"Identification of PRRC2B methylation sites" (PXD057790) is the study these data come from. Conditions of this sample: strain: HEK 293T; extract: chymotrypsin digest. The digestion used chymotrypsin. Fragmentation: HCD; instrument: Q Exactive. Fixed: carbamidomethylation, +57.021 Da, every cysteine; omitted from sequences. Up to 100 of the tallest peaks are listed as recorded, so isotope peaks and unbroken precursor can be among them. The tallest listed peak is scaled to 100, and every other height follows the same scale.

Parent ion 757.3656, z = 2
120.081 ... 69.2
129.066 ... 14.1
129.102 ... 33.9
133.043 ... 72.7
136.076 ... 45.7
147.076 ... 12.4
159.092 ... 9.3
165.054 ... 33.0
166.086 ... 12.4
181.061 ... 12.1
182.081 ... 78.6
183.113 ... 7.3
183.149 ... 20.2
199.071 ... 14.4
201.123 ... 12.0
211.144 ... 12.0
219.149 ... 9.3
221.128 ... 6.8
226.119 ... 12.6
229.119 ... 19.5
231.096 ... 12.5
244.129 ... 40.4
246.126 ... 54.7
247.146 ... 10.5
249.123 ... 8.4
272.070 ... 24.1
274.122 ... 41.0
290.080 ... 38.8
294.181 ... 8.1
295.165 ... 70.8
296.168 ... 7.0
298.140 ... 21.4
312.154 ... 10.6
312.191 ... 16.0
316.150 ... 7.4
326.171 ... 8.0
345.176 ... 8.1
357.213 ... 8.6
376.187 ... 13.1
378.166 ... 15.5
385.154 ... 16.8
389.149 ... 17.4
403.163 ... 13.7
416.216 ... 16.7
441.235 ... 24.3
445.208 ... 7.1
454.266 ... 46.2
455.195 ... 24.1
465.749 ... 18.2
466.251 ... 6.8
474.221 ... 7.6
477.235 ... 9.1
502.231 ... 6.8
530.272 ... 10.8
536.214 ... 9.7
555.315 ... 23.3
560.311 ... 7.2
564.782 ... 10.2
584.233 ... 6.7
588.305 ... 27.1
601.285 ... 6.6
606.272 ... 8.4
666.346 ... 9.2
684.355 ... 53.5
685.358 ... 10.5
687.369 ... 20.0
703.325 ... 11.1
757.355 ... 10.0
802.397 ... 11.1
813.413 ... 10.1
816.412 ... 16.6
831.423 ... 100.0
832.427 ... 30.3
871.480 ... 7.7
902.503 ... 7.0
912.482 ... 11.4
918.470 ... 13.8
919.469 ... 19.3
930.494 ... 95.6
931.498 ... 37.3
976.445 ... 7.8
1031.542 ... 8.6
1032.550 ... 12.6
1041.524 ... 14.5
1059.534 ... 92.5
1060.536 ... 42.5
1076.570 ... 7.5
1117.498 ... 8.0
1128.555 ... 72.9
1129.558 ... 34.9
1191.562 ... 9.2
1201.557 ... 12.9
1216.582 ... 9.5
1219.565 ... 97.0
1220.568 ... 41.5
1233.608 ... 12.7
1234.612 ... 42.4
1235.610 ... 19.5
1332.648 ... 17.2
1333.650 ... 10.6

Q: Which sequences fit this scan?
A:
#1 KDPITEFVECLY: almost certain, 99%

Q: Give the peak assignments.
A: 831.423 = b7, 1219.565 = b10, 930.494 = b8, 1059.534 = b9, 182.081 = y1, 133.043 = imm. C(cam), 295.165 = y2, 120.081 = imm. F, 246.126 = int. CL-CO, 684.355 = b6, 454.266 = b4, 136.076 = imm. Y, 1060.536 = b9 isotope, 1220.568 = b10 isotope, 274.122 = int. CL, 244.129 = b2, 290.080 = int. EC, 931.498 = b8 isotope, 832.427 = b7 isotope, 588.305 = int. PITEF, 441.235 = int. PITE, 272.070 = int. EC-H2O, 455.195 = y3, 555.315 = b5, 183.149 = int. PI-CO, 687.369 = int. PITEFV, 229.119 = int. VE, 465.749 = b8²⁺, 389.149 = int. VEC, 1332.648 = b11, 385.154 = int. ECL-H2O, 416.216 = b7²⁺, 312.191 = int. PIT, 378.166 = int. TEF, 1041.524 = b9-H2O, 403.163 = int. ECL, 376.187 = int. EFV, 1201.557 = b10-H2O, 226.119 = b2-H2O, 231.096 = int. TE, 211.144 = int. PI, 201.123 = int. VE-CO, 912.482 = b8-H2O, 530.272 = b9²⁺, 1333.650 = b11 isotope, 685.358 = b6 isotope, 247.146 = int. FV, 813.413 = b7-H2O, 536.214 = int. FVEC, 219.149 = int. FV-CO, 666.346 = b6-H2O, 477.235 = int. TEFV, 1031.542 = a9, 294.181 = int. PIT-H2O, 326.171 = int. DPI, 296.168 = y2 isotope, 902.503 = a8, 502.231 = int. VECL, 466.251 = b8²⁺ isotope, 584.233 = y4, 601.285 = b10-H2O²⁺

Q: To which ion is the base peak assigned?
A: The peak at m/z 831.423 is b7: the first 7 residues (KDPITEF), charge 1+.

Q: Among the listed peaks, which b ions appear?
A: b2, b4, b5, b6, b7, b8, b9, b10 and b11.

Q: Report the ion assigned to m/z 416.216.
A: It is b7²⁺ at m/z 416.216: the first 7 residues (KDPITEF), charge 2+.